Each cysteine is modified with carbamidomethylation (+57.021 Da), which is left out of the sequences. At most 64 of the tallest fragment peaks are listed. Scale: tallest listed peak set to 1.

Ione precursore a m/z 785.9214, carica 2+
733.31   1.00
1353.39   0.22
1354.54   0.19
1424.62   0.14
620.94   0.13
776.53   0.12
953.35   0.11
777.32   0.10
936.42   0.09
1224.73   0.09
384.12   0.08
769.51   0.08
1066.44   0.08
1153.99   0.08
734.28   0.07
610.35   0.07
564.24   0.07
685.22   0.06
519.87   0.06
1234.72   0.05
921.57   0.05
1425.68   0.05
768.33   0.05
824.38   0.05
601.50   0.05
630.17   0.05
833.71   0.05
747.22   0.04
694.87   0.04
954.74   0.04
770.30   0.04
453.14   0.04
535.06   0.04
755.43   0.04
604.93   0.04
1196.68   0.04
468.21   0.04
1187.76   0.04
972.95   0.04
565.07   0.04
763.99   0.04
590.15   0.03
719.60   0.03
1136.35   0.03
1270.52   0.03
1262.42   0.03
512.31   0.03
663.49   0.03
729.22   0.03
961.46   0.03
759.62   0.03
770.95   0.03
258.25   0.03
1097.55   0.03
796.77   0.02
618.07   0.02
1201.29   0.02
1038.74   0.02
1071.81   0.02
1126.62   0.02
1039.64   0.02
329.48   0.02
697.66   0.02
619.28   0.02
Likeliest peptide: RNIPETLELSAEAK
Est. probability: 90%
Mods: none; Formula: C67H115N19O24; Calculated mass: 1569.8362 Da; Precursor error: -5.1 ppm; Matched intensity: 23%; Source protein: RNA-binding protein 33 (RBM33, Q96EV2); Neutral mass: 1569.828 Da
Fragment ions: 384.12 [b3] | 453.14 [a4] | 610.35 [b5] | 729.22 [y7-H2O] | 747.22 [y7] | 776.53 [precursor-H2O++] | 824.38 [b7] | 936.42 [b8-NH3] | 953.35 [b8] | 961.46 [y9] | 1066.44 [b9] | 1224.73 [b11] | 1424.62 [b13] | 1425.68 [b13 M+1]

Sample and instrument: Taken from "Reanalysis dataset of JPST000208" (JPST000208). Taxon: Homo sapiens. Sample details: material: cultured cells; health: colorectal cancer; mixed cell lines: SW480 (non-metastatic) and SW620 (metastatic). The digesting enzyme was trypsin. The instrument used was LTQ Orbitrap Velos. Low-resolution MS/MS; allow 0.5 m/z on fragment masses.